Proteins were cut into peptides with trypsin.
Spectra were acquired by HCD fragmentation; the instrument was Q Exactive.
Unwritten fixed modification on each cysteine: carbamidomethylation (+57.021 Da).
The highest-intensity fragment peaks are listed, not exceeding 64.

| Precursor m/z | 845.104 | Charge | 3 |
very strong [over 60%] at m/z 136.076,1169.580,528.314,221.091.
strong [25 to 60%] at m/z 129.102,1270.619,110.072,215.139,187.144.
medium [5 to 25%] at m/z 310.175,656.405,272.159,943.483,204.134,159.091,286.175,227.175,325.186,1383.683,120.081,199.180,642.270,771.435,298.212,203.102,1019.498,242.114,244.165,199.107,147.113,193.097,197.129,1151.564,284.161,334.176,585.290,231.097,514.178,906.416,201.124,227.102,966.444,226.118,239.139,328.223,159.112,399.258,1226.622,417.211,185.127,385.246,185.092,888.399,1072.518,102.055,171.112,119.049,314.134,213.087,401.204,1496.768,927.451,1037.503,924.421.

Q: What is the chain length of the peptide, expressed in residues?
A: A total of 25 residues.

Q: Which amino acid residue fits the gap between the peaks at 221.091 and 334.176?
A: A gap of 113.085 fits leucine or isoleucine (L/I), residue mass 113.084.

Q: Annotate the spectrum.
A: 147.11 = y(1) +K; 204.13 = y(2) +G; 528.31 = y(6); 656.41 = y(7) +K; 771.44 = y(8) +D; 943.48 = y(10) +GD; 1072.52 = y(11) +E; 1169.58 = y(12) +P; 585.29 = y(12)(2+); 1270.62 = y(13) +T; 1496.77 = y(15) +LI; 221.09 = b(2) +YG; 334.18 = b(3) +L; 924.42 = b(9); 1037.50 = b(10) +I; 129.10 = y(1)-H2O; 286.18 = y(3)-NH3; 1151.56 = y(12)-H2O; 417.21 = b(4)-H2O; 906.42 = b(9)-H2O; 1019.50 = b(10)-H2O; 193.10 = a(2); 171.11 = int GL; 185.09 = int TT-H2O; 185.13 = int AI; 187.14 = int LT-CO; 197.13 = int LT-H2O; 199.11 = int TP; 199.18 = int IL-CO; 203.10 = int TT; 213.09 = int TE-H2O; 215.14 = int LT; 226.12 = int PGA; 227.10 = int PE; 227.18 = int IL; 231.10 = int TE; 272.16 = int GLT; 298.21 = int AIL; 325.19 = int PGAV; 328.22 = int LIT; 385.25 = int SAIL; 401.20 = int GLTE; 514.18 = int PEGDD; 642.27 = int PEGDDK; 102.06 = imm. E; 136.08 = imm. Y

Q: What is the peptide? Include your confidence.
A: YGLTETTSAILITPEGDDKPGAVGK - 0.99

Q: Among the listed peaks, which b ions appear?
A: b2, b3, b9 and b10.

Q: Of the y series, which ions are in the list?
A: y1, y2, y6, y7, y8, y10, y11, y12, y13 and y15.

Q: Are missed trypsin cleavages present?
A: None present.

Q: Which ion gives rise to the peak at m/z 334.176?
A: You are looking at b(3) at m/z 334.176, which corresponds to the first 3 residues (YGL), charge 1+.